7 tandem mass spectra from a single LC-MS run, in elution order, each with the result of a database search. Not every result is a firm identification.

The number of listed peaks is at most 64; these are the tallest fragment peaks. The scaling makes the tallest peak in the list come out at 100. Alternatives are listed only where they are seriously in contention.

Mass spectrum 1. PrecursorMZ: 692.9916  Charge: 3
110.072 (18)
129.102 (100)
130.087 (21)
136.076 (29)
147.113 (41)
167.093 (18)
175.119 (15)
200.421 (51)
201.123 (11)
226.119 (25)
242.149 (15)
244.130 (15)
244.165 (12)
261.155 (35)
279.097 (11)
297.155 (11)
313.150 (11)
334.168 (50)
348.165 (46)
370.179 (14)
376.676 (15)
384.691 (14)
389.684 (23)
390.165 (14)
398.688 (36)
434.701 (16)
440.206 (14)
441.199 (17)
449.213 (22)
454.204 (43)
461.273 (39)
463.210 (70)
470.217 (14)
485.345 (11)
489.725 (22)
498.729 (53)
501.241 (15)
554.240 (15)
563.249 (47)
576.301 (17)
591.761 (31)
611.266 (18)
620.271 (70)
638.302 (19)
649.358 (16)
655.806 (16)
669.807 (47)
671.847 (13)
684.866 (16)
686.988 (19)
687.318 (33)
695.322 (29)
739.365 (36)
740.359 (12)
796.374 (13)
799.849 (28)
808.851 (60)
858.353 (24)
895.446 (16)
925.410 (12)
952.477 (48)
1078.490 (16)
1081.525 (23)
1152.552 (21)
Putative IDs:
* GTRGEH(cam)TEAEGGVYDISNK: possible
* (cam)-GTRGEHTEAEGGVYDISNK: unlikely
The fragments leave the site open.
Annotation for the leading candidate:
110.072 (18) imm. H
129.102 (100) y1-H2O
130.087 (21) y1-NH3
136.076 (29) imm. Y
147.113 (41) y1
167.093 (18) unassigned
175.119 (15) unassigned
200.421 (51) unassigned
201.123 (11) internal IS
226.119 (25) unassigned
242.149 (15) unassigned
244.130 (15) y2-NH3
244.165 (12) unassigned
261.155 (35) y2
279.097 (11) internal YD
297.155 (11) unassigned
313.150 (11) unassigned
334.168 (50) unassigned
348.165 (46) b6++
370.179 (14) unassigned
376.676 (15) unassigned
384.691 (14) unassigned
389.684 (23) b7-H2O++
390.165 (14) unassigned
398.688 (36) b7++
434.701 (16) unassigned
440.206 (14) unassigned
441.199 (17) unassigned
449.213 (22) unassigned
454.204 (43) b8-H2O++
461.273 (39) y4
463.210 (70) b8++
470.217 (14) unassigned
485.345 (11) unassigned
489.725 (22) b9-H2O++
498.729 (53) b9++
501.241 (15) b5
554.240 (15) b10-H2O++
563.249 (47) b10++
576.301 (17) y5
591.761 (31) b11++
611.266 (18) b12-H2O++
620.271 (70) b12++
638.302 (19) unassigned
649.358 (16) unassigned
655.806 (16) unassigned
669.807 (47) b13++
671.847 (13) unassigned
684.866 (16) unassigned
686.988 (19) prec-H2O+++
687.318 (33) prec-NH3+++
695.322 (29) b6
739.365 (36) y6
740.359 (12) unassigned
796.374 (13) b7
799.849 (28) b15-H2O++
808.851 (60) b15++
858.353 (24) unassigned
895.446 (16) y8
925.410 (12) b8
952.477 (48) y9
1078.490 (16) unassigned
1081.525 (23) y10
1152.552 (21) y11

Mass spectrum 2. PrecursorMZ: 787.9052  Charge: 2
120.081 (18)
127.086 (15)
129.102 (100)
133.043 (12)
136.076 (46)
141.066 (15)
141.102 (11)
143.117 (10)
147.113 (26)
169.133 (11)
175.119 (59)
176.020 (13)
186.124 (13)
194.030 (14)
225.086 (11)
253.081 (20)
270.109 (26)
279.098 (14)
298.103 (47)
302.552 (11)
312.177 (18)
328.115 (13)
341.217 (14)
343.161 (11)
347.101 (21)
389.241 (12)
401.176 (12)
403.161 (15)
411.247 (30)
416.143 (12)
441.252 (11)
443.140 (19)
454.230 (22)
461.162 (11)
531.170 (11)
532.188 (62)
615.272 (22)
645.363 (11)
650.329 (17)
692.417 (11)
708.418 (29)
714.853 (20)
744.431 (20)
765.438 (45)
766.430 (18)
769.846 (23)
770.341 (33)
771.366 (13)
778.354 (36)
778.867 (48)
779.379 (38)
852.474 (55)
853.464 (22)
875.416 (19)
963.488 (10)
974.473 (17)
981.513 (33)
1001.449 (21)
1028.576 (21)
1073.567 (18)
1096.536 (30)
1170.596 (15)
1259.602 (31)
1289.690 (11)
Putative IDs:
* REDVDSGLEK(cam)LEK: unlikely
Annotation:
120.081 (18) unassigned
127.086 (15) unassigned
129.102 (100) y1-H2O
133.043 (12) unassigned
136.076 (46) unassigned
141.066 (15) unassigned
141.102 (11) unassigned
143.117 (10) unassigned
147.113 (26) y1
169.133 (11) unassigned
175.119 (59) unassigned
176.020 (13) unassigned
186.124 (13) unassigned
194.030 (14) unassigned
225.086 (11) unassigned
253.081 (20) unassigned
270.109 (26) unassigned
279.098 (14) unassigned
298.103 (47) unassigned
302.552 (11) unassigned
312.177 (18) unassigned
328.115 (13) unassigned
341.217 (14) unassigned
343.161 (11) unassigned
347.101 (21) unassigned
389.241 (12) y3
401.176 (12) b3
403.161 (15) unassigned
411.247 (30) unassigned
416.143 (12) unassigned
441.252 (11) unassigned
443.140 (19) unassigned
454.230 (22) unassigned
461.162 (11) unassigned
531.170 (11) unassigned
532.188 (62) unassigned
615.272 (22) b5
645.363 (11) unassigned
650.329 (17) b11++
692.417 (11) unassigned
708.418 (29) unassigned
714.853 (20) b12++
744.431 (20) unassigned
765.438 (45) unassigned
766.430 (18) unassigned
769.846 (23) unassigned
770.341 (33) unassigned
771.366 (13) unassigned
778.354 (36) unassigned
778.867 (48) unassigned
779.379 (38) prec-NH3++
852.474 (55) unassigned
853.464 (22) unassigned
875.416 (19) unassigned
963.488 (10) unassigned
974.473 (17) unassigned
981.513 (33) unassigned
1001.449 (21) b9
1028.576 (21) unassigned
1073.567 (18) unassigned
1096.536 (30) unassigned
1170.596 (15) unassigned
1259.602 (31) unassigned
1289.690 (11) unassigned

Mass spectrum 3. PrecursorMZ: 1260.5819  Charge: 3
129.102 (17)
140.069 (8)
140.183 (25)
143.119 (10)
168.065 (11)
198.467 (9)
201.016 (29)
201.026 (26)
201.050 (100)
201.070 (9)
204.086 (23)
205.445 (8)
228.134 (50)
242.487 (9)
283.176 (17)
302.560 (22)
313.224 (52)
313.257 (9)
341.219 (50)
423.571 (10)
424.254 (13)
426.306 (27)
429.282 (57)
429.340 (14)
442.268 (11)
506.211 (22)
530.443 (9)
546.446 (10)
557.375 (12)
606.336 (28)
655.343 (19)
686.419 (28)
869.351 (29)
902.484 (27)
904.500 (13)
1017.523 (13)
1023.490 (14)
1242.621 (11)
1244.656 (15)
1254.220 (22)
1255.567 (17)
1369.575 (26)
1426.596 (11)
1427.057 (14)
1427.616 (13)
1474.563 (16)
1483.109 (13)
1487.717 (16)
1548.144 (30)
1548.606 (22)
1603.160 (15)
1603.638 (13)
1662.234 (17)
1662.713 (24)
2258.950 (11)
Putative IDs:
* LGGLITQNQDSSC(cam)DEN(deam)GQDEKNNEIDTDEKPGKK with an M+2 precursor: unlikely
* LGGLITQNQDSSC(cam)DENGQDEKNNEIDTDEKPGKK with an M+3 precursor: unlikely
* LGGLITQNQDSSC(cam)DENGQ(deam)DEKNNEIDTDEKPGKK with an M+2 precursor: unlikely
The 1 Da shift has two readings: isotope or deamidation.
Annotation for the leading candidate:
129.102 (17) y1-H2O
140.069 (8) unassigned
140.183 (25) unassigned
143.119 (10) a2
168.065 (11) unassigned
198.467 (9) unassigned
201.016 (29) unassigned
201.026 (26) unassigned
201.050 (100) unassigned
201.070 (9) unassigned
204.086 (23) unassigned
205.445 (8) unassigned
228.134 (50) b3
242.487 (9) unassigned
283.176 (17) internal KPG
302.560 (22) unassigned
313.224 (52) a4
313.257 (9) unassigned
341.219 (50) b4
423.571 (10) unassigned
424.254 (13) unassigned
426.306 (27) unassigned
429.282 (57) y4
429.340 (14) unassigned
442.268 (11) unassigned
506.211 (22) unassigned
530.443 (9) unassigned
546.446 (10) unassigned
557.375 (12) y5
606.336 (28) unassigned
655.343 (19) unassigned
686.419 (28) y6
869.351 (29) unassigned
902.484 (27) y8
904.500 (13) unassigned
1017.523 (13) y9
1023.490 (14) b10-NH3
1242.621 (11) y11-NH3
1244.656 (15) unassigned
1254.220 (22) prec-NH3+++
1255.567 (17) unassigned
1369.575 (26) y24++
1426.596 (11) unassigned
1427.057 (14) unassigned
1427.616 (13) unassigned
1474.563 (16) unassigned
1483.109 (13) unassigned
1487.717 (16) y13
1548.144 (30) y27++
1548.606 (22) unassigned
1603.160 (15) y28-H2O++
1603.638 (13) y28-NH3++
1662.234 (17) unassigned
1662.713 (24) y29++
2258.950 (11) unassigned

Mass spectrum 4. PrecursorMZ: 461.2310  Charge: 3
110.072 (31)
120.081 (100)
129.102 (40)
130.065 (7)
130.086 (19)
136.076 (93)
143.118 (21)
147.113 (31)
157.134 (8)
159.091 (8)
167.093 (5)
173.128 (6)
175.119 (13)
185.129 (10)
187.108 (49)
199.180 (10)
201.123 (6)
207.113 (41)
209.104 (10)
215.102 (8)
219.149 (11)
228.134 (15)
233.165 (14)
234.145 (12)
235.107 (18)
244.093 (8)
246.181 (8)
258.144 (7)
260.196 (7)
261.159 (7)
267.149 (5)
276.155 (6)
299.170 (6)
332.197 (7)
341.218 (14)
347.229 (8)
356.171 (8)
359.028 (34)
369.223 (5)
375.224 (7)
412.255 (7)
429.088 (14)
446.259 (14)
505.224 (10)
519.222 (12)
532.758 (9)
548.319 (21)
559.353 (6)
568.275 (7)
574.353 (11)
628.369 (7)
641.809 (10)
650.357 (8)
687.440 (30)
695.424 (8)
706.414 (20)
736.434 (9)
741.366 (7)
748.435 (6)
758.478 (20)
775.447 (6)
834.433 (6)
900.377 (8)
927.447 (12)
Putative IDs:
* VFAHWWDH(cam)VK: possible
* VFAHWWD(cam)HVK: unlikely
The fragments leave the site open.
Annotation for the leading candidate:
110.072 (31) imm. H
120.081 (100) imm. F
129.102 (40) y1-H2O
130.065 (7) unassigned
130.086 (19) y1-NH3
136.076 (93) unassigned
143.118 (21) unassigned
147.113 (31) y1
157.134 (8) unassigned
159.091 (8) imm. W
167.093 (5) unassigned
173.128 (6) unassigned
175.119 (13) unassigned
185.129 (10) unassigned
187.108 (49) unassigned
199.180 (10) unassigned
201.123 (6) unassigned
207.113 (41) unassigned
209.104 (10) unassigned
215.102 (8) unassigned
219.149 (11) a2
228.134 (15) unassigned
233.165 (14) unassigned
234.145 (12) unassigned
235.107 (18) unassigned
244.093 (8) unassigned
246.181 (8) y2
258.144 (7) unassigned
260.196 (7) unassigned
261.159 (7) unassigned
267.149 (5) unassigned
276.155 (6) unassigned
299.170 (6) unassigned
332.197 (7) unassigned
341.218 (14) unassigned
347.229 (8) unassigned
356.171 (8) internal FAH
359.028 (34) unassigned
369.223 (5) unassigned
375.224 (7) unassigned
412.255 (7) unassigned
429.088 (14) unassigned
446.259 (14) unassigned
505.224 (10) unassigned
519.222 (12) unassigned
532.758 (9) y7++
548.319 (21) unassigned
559.353 (6) unassigned
568.275 (7) y8++
574.353 (11) unassigned
628.369 (7) unassigned
641.809 (10) y9++
650.357 (8) unassigned
687.440 (30) unassigned
695.424 (8) unassigned
706.414 (20) unassigned
736.434 (9) unassigned
741.366 (7) y5
748.435 (6) unassigned
758.478 (20) unassigned
775.447 (6) unassigned
834.433 (6) unassigned
900.377 (8) unassigned
927.447 (12) y6

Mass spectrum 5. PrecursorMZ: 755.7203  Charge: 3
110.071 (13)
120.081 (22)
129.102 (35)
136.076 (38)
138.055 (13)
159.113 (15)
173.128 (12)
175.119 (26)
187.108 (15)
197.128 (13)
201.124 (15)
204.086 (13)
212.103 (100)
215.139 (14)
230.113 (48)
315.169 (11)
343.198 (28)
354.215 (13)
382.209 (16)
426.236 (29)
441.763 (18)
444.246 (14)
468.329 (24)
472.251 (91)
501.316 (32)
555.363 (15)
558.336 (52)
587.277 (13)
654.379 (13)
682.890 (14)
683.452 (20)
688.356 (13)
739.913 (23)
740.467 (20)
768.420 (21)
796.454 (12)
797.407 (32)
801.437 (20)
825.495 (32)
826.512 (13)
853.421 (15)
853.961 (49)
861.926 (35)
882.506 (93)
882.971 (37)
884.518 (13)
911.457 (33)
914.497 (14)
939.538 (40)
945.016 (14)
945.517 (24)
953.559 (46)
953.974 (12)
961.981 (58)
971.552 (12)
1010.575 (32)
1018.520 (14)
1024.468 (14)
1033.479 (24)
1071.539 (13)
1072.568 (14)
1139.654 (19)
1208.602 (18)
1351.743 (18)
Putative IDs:
* (carb)-SVITVEGNTLHEVQKDPNGGK: unlikely
Annotation:
110.071 (13) imm. H
120.081 (22) unassigned
129.102 (35) y1-H2O
136.076 (38) unassigned
138.055 (13) unassigned
159.113 (15) unassigned
173.128 (12) unassigned
175.119 (26) unassigned
187.108 (15) y2-NH3
197.128 (13) unassigned
201.124 (15) unassigned
204.086 (13) unassigned
212.103 (100) b2-H2O
215.139 (14) unassigned
230.113 (48) b2
315.169 (11) unassigned
343.198 (28) b3
354.215 (13) unassigned
382.209 (16) unassigned
426.236 (29) b4-H2O
441.763 (18) unassigned
444.246 (14) b4
468.329 (24) unassigned
472.251 (91) y5
501.316 (32) unassigned
555.363 (15) unassigned
558.336 (52) unassigned
587.277 (13) y6
654.379 (13) unassigned
682.890 (14) unassigned
683.452 (20) unassigned
688.356 (13) unassigned
739.913 (23) unassigned
740.467 (20) unassigned
768.420 (21) unassigned
796.454 (12) unassigned
797.407 (32) y15++
801.437 (20) unassigned
825.495 (32) unassigned
826.512 (13) unassigned
853.421 (15) unassigned
853.961 (49) unassigned
861.926 (35) y16++
882.506 (93) unassigned
882.971 (37) unassigned
884.518 (13) unassigned
911.457 (33) y17++
914.497 (14) unassigned
939.538 (40) unassigned
945.016 (14) unassigned
945.517 (24) unassigned
953.559 (46) unassigned
953.974 (12) unassigned
961.981 (58) y18++
971.552 (12) unassigned
1010.575 (32) unassigned
1018.520 (14) y19++
1024.468 (14) unassigned
1033.479 (24) unassigned
1071.539 (13) y10
1072.568 (14) unassigned
1139.654 (19) unassigned
1208.602 (18) y11
1351.743 (18) unassigned

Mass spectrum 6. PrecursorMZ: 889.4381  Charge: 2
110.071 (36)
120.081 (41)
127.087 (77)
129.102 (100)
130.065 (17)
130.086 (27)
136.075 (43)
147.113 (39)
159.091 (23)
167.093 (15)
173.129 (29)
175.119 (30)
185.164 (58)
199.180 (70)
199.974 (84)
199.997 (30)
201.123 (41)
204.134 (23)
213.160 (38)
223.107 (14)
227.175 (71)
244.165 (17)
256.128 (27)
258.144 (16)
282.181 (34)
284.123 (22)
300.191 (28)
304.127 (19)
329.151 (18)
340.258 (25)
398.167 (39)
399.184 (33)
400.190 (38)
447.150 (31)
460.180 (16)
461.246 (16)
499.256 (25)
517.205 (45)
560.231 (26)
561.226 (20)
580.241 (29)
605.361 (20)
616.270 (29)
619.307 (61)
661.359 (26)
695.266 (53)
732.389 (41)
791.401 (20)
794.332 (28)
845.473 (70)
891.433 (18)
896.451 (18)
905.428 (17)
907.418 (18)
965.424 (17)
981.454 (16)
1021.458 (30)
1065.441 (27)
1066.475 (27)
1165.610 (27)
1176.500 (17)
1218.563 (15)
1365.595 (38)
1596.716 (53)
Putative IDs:
* LVSLSEQNLVDC(cam)SE(cam)K: possible
* LVSLSEQNLVD(cam)C(cam)SEK: unlikely
The fragments leave the site open.
Annotation for the leading candidate:
110.071 (36) unassigned
120.081 (41) unassigned
127.087 (77) unassigned
129.102 (100) y1-H2O
130.065 (17) unassigned
130.086 (27) y1-NH3
136.075 (43) unassigned
147.113 (39) y1
159.091 (23) unassigned
167.093 (15) unassigned
173.129 (29) unassigned
175.119 (30) unassigned
185.164 (58) a2
199.180 (70) unassigned
199.974 (84) unassigned
199.997 (30) unassigned
201.123 (41) unassigned
204.134 (23) unassigned
213.160 (38) b2
223.107 (14) unassigned
227.175 (71) unassigned
244.165 (17) unassigned
256.128 (27) unassigned
258.144 (16) unassigned
282.181 (34) b3-H2O
284.123 (22) unassigned
300.191 (28) b3
304.127 (19) unassigned
329.151 (18) unassigned
340.258 (25) unassigned
398.167 (39) unassigned
399.184 (33) unassigned
400.190 (38) unassigned
447.150 (31) unassigned
460.180 (16) unassigned
461.246 (16) unassigned
499.256 (25) unassigned
517.205 (45) unassigned
560.231 (26) unassigned
561.226 (20) unassigned
580.241 (29) y4
605.361 (20) unassigned
616.270 (29) unassigned
619.307 (61) unassigned
661.359 (26) unassigned
695.266 (53) y5
732.389 (41) unassigned
791.401 (20) unassigned
794.332 (28) y6
845.473 (70) unassigned
891.433 (18) unassigned
896.451 (18) unassigned
905.428 (17) unassigned
907.418 (18) y7
965.424 (17) unassigned
981.454 (16) unassigned
1021.458 (30) y8
1065.441 (27) unassigned
1066.475 (27) unassigned
1165.610 (27) unassigned
1176.500 (17) unassigned
1218.563 (15) unassigned
1365.595 (38) y11
1596.716 (53) unassigned

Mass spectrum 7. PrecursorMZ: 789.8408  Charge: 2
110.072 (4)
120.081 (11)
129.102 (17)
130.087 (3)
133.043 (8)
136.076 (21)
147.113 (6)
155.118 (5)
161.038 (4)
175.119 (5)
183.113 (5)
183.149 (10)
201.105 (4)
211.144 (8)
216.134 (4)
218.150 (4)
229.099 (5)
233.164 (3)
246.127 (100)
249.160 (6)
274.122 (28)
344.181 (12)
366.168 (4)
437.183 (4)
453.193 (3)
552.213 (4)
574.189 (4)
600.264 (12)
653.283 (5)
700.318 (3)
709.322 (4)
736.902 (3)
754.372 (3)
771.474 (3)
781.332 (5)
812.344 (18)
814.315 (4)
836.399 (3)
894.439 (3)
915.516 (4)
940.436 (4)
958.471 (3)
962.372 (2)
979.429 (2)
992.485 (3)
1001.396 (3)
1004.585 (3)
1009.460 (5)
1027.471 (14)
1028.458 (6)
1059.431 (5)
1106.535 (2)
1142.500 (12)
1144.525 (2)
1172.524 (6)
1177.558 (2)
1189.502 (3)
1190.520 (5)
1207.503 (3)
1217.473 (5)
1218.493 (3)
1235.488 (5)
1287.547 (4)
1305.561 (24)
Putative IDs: no peptide assigned

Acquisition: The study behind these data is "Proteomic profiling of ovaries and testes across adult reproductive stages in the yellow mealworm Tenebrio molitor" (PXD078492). Source species: Tenebrio molitor. Sample conditions: material: ovary; time: 1 days post-eclosion. The digesting enzyme was trypsin. Instrument: Q Exactive HF, HCD.